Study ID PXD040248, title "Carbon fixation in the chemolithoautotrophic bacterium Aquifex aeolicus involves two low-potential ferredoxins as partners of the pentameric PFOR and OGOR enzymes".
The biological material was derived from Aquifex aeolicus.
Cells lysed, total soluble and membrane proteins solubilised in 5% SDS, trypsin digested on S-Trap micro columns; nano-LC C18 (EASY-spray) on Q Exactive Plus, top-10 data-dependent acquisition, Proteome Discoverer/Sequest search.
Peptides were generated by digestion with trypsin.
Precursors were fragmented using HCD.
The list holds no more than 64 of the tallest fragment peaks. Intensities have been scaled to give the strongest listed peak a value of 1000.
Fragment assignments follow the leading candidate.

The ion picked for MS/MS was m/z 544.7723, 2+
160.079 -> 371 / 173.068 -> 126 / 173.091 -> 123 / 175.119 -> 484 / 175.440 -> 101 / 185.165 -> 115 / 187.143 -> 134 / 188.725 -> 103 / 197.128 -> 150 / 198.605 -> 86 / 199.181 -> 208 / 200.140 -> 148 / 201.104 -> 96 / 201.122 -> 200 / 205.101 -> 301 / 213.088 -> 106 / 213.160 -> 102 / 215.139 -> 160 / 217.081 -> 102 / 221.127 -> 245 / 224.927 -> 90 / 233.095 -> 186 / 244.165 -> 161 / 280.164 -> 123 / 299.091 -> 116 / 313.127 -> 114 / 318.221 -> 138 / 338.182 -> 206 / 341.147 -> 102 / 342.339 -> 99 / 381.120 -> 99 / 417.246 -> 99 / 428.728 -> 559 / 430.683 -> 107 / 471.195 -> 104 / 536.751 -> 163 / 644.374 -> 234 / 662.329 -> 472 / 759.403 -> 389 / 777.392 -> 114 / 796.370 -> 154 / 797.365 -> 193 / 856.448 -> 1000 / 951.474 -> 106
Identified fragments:
| m/z | ion |
|---|---|
| 175.119 | y1 |
| 417.246 | y3 |
| 644.374 | y5 |
| 759.403 | y6 |
| 856.448 | y7 |
| 428.728 | y7(2+) |
| 233.095 | b2 |
| 205.101 | a2 |
| 341.147 | int(PDQ) |
Assignment: MTPDQVLER
ID confidence: confident
Modified residues: none | Molecular formula: C45H77N13O16S | Theoretical neutral mass: 1087.5332 Da | Mass error: -2.9 ppm | Share of listed intensity explained: 39% | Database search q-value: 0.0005 | Protein match: 2-isopropylmalate synthase (leuA, O67862) | Location: 113-121 | Measured neutral mass: 1087.530 Da